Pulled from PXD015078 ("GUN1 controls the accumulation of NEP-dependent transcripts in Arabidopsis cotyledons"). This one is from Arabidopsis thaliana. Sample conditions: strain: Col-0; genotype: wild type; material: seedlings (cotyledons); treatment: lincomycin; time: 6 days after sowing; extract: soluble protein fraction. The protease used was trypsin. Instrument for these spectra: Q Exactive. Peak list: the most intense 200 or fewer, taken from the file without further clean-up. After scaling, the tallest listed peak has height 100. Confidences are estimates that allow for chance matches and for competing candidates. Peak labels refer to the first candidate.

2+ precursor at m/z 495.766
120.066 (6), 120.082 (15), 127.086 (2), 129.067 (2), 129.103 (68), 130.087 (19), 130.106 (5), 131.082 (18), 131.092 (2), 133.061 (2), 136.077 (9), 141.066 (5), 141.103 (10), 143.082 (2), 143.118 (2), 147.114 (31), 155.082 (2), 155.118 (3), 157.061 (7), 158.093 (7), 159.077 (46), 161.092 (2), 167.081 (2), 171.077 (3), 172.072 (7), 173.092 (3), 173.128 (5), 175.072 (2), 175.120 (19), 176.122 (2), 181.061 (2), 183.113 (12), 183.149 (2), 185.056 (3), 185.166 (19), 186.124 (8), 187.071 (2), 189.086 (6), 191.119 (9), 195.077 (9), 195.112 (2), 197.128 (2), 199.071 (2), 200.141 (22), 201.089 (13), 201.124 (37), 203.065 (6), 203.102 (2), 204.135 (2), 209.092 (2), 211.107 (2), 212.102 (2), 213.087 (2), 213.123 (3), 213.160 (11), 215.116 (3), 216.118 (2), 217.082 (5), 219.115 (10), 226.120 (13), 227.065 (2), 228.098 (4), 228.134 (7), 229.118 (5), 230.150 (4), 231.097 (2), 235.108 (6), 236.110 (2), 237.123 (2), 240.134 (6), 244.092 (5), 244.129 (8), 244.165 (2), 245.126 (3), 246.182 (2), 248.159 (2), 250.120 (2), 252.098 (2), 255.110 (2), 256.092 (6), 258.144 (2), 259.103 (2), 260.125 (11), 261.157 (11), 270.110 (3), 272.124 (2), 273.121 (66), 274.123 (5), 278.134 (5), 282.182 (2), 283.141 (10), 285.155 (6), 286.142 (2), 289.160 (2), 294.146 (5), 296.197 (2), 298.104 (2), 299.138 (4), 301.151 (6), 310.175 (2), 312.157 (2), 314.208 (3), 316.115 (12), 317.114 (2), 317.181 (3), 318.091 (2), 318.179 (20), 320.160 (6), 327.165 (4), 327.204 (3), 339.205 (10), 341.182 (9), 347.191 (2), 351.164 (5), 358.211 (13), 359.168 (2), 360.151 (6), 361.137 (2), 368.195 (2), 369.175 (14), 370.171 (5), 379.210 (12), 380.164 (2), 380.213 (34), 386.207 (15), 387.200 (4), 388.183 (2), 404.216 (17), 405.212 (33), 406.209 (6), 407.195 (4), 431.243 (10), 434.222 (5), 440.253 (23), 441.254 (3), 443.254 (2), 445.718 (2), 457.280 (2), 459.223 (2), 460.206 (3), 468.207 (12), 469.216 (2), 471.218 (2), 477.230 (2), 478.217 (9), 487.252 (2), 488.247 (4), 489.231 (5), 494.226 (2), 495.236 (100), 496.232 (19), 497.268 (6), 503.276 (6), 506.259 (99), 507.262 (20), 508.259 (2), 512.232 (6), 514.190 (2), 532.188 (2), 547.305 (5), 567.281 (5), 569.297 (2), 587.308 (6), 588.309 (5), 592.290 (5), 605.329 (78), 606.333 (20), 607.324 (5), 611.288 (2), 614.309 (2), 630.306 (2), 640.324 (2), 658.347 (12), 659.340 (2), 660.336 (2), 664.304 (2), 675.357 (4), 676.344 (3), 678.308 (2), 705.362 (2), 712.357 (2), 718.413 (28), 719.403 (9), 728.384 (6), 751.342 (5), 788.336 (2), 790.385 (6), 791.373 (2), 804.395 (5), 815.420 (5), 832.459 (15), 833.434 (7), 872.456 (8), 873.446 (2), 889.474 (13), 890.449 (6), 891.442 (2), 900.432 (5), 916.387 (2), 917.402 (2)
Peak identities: 129.103 [y1-H2O], 130.087 [y1-NH3], 130.106 [y1-H2O+i], 131.082 [a2], 131.092 [y1-NH3+i], 141.066 [b2-H2O], 147.114 [y1], 159.077 [b2], 161.092 [internal TS-CO], 171.077 [internal TS-H2O], 172.072 [internal GN], 173.128 [internal VT-CO], 183.113 [internal VT-H2O], 185.166 [internal LV-CO], 189.086 [internal TS], 200.141 [internal NL-CO], 201.124 [internal VT], 213.160 [internal LV], 228.134 [internal NL], 244.129 [y2-NH3], 245.126 [a3], 255.110 [b3-H2O], 256.092 [b3-NH3], 259.103 [internal SGN], 261.157 [y2], 273.121 [b3], 274.123 [b3+i], 285.155 [internal GNL], 296.197 [internal LVT-H2O], 301.151 [y3-NH3], 314.208 [internal LVT], 318.179 [y3], 327.204 [internal NLV], 358.211 [a4], 360.151 [internal TSGN], 368.195 [b4-H2O], 369.175 [b4-NH3], 386.207 [b4], 387.200 [y4-H2O], 388.183 [y4-NH3], 405.212 [y4], 487.252 [precursor-NH3²⁺], 488.247 [y5-H2O], 489.231 [y5-NH3], 506.259 [y5], 507.262 [y5+i], 569.297 [b6-NH3], 605.329 [y6], 606.333 [y6+i], 718.413 [y7], 832.459 [y8], 872.456 [y9-NH3], 889.474 [y9]
Possible identities:
1. TGNLVTSGNK (very strong)
Mods: none; Formula: C40H71N13O16; Theoretical neutral mass: 989.5142 Da; Share of listed intensity explained: 52%; Cleavages seen: 9 of 9; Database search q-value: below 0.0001